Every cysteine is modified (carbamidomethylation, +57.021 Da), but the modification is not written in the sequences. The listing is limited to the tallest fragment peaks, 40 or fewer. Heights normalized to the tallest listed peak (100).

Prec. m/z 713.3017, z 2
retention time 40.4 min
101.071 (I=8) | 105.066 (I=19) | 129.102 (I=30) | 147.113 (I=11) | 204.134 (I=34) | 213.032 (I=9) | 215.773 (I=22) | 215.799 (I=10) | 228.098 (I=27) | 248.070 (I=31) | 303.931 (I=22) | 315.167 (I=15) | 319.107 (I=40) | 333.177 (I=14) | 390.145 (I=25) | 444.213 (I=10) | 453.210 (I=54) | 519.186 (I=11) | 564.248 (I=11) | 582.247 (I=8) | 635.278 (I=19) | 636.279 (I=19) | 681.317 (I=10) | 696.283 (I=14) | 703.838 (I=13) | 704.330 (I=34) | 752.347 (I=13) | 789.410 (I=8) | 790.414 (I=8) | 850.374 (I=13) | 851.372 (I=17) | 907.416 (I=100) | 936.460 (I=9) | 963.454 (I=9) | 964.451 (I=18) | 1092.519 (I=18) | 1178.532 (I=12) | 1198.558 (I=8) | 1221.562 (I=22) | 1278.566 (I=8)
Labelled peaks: 453.21 -> y4 | 582.25 -> y5 | 681.32 -> y6 | 907.42 -> y8 | 1178.53 -> y11 | 248.07 -> b2 | 319.11 -> b3 | 390.15 -> b4 | 519.19 -> b5
Rank 1: SCAAEPEVEPEAH
Reliability: confident
Modified residues: only the fixed ones
Calculated mass: 1424.5878 Da
Precursor error: +0.7 ppm
Bonds covered: 7 of 12
From protein: Hepatoma-derived growth factor (Hdgf, P51859)
Organism: Mus musculus
Specificity: one end was not made by the enzyme

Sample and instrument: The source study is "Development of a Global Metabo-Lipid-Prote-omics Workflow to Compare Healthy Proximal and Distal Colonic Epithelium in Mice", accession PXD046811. Organism: Mus musculus. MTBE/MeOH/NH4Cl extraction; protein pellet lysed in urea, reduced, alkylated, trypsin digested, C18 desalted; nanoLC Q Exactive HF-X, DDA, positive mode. Sample conditions: genotype: wild type; health: healthy. The protein sample was treated with trypsin for digestion. The mass spectrometer used was Q Exactive HF-X, with HCD as the fragmentation method.